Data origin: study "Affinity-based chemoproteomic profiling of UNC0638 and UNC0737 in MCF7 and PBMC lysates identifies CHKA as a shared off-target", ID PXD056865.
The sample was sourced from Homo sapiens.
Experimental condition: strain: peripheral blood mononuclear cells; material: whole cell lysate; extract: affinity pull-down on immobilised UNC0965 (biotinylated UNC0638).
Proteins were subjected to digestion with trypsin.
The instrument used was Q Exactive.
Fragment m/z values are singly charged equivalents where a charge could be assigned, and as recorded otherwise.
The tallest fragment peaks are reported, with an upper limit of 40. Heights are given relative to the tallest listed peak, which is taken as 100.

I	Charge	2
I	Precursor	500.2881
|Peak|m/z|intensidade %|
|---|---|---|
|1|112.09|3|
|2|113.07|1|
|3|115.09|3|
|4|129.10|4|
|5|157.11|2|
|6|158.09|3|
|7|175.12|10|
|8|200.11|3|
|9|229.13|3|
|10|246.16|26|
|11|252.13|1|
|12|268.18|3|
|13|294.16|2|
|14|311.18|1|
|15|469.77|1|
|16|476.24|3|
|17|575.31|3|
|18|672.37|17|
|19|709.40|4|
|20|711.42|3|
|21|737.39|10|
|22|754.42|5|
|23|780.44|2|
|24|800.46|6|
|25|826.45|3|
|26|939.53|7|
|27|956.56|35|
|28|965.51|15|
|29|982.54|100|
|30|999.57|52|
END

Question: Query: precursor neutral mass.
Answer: Neutral mass = 2 × (m/z − 1.00728) = 998.562 Da.

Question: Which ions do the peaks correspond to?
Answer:
y1	175.12
y2	246.16
y4	476.24
y5	575.31
y6	672.37
y7	800.46
b1	200.11
b6	754.42
y1-H2O	157.11
y1-NH3	158.09
y2-NH3	229.13
b2-NH3	311.18
b6-NH3	737.39
prec	999.57
imm(R-NH3)	112.09

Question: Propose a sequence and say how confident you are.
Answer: [+43.0058]-RKPVTEAR 90%

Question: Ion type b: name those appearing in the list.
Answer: b1 and b6.

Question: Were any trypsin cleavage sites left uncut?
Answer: Yes; the enzyme missed 1, after R1.

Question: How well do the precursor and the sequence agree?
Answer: The calculated m/z comes out at 500.2883, for an error of -0.5 ppm.

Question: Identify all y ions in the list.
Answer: y1, y2, y4, y5, y6 and y7.